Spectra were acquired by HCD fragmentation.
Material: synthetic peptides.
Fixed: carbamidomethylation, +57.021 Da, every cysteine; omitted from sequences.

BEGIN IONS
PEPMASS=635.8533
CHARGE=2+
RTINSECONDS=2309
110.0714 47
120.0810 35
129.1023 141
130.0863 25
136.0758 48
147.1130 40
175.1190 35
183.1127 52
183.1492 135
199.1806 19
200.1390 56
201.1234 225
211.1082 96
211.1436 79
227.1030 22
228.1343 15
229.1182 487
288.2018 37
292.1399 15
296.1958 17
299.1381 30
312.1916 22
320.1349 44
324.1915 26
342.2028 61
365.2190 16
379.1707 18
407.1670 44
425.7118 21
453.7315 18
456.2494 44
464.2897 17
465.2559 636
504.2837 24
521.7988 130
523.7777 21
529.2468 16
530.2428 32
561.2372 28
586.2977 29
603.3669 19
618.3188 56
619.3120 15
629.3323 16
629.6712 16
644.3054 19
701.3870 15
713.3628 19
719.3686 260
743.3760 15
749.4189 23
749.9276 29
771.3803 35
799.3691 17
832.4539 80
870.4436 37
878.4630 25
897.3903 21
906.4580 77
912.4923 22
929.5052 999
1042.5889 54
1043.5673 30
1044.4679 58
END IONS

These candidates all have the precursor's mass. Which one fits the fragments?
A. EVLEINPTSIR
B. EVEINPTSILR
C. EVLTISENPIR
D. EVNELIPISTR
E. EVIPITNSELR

Candidate E. In terms of matched b and y ions, the counts are 8 for A, 5 for B, 8 for C, 4 for D and 11 for E.

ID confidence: 99%
Identified fragments:
* 175.1190 = y1
* 183.1492 = internal IP-CO
* 201.1234 = a2
* 211.1082 = b2-H2O
* 211.1436 = internal IP
* 229.1182 = b2
* 288.2018 = y2
* 312.1916 = internal PIT
* 324.1915 = b3-H2O
* 342.2028 = b3
* 456.2494 = y8-H2O^2+
* 465.2559 = y8^2+
* 521.7988 = y9^2+
* 618.3188 = y5
* 719.3686 = y6
* 749.4189 = b7-H2O
* 832.4539 = y7
* 929.5052 = y8
* 1042.5889 = y9